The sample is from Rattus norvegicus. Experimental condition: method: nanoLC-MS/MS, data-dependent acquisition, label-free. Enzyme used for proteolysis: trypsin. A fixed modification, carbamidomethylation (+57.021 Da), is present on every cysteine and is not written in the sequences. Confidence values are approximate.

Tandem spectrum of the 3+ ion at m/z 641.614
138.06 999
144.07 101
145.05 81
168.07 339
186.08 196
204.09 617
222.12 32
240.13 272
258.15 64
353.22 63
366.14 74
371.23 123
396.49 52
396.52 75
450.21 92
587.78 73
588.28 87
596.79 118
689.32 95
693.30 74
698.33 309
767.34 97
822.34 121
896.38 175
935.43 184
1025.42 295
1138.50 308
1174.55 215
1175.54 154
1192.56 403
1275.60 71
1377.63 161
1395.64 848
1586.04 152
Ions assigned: y(4) = 450.21; y(6) +EN = 693.30; y(7) +E = 822.34; y(8) +I = 935.43; b(2) +EK = 258.15; b(3) +I = 371.23; b(2)-H2O = 240.13; b(3)-H2O = 353.22; HexNAc fragment = 138.06; HexNAc fragment = 144.07; HexNAc-2H2O = 168.07; HexNAc-H2O = 186.08; HexNAc = 204.09; HexHexNAc = 366.14; Y0^2 = 596.79; Y1^2 = 698.33; Y0 = 1192.56; Y1 = 1395.64
Rank 1: EKIEEN[Glycan:HexNAc2Hex2]GSMR
Assignment confidence: good
Calculated mass: 1921.8198 Da
Explained intensity: 70%
Residues the ladder does not order: E1-K2, E5-N6, G7-R10